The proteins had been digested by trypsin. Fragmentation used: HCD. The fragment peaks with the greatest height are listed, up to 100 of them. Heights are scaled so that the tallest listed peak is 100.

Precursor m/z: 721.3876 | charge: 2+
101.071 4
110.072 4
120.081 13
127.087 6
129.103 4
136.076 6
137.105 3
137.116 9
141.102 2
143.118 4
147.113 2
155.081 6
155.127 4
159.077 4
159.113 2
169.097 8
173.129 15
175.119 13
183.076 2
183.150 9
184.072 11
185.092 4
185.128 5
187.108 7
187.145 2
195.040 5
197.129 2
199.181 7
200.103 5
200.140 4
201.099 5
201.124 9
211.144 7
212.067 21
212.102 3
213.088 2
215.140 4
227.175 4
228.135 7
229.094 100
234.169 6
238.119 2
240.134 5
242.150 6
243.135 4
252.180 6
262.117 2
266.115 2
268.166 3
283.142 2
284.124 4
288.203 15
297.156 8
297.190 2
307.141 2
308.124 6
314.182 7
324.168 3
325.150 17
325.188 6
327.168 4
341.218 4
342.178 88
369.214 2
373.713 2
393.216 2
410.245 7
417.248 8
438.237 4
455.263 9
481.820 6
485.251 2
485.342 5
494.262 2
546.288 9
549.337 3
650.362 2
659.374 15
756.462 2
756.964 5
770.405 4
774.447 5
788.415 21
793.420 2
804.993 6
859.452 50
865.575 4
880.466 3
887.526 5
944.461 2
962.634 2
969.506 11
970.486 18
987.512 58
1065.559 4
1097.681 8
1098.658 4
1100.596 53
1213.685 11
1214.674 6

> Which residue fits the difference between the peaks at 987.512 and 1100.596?
gap=113.084; residue=leucine or isoleucine (L/I); residue mass=113.084

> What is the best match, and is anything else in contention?
NNLLQAELEELR
Reliability: 90%

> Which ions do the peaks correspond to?
175.119: y1 +R
288.203: y2 +L
417.248: y3 +E
546.288: y4 +E
659.374: y5 +L
788.415: y6 +E
859.452: y7 +A
987.512: y8 +Q
494.262: y8^2
1100.596: y9 +L
1213.685: y10 +L
229.094: b2 +NN
342.178: b3 +L
455.263: b4 +L
770.405: y6-H2O
969.506: y8-H2O
970.486: y8-NH3
485.251: y8-H2O^2
212.067: b2-NH3
324.168: b3-H2O
325.150: b3-NH3
438.237: b4-NH3
201.099: a2
314.182: a3
199.181: LL-CO internal
200.103: QA internal
200.140: NL-CO internal
215.140: EL-CO internal
227.175: LL internal
228.135: NL internal
242.150: LQ internal
243.135: EL internal
341.218: NLL internal
101.071: Q immonium

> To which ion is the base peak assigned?
The ion observed at m/z 229.094 is b2. It represents the first 2 residues (NN), charge 1+.

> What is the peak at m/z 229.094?
m/z 229.094 is assigned as b2, that is, the first 2 residues (NN), charge 1+.

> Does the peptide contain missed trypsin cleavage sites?
None.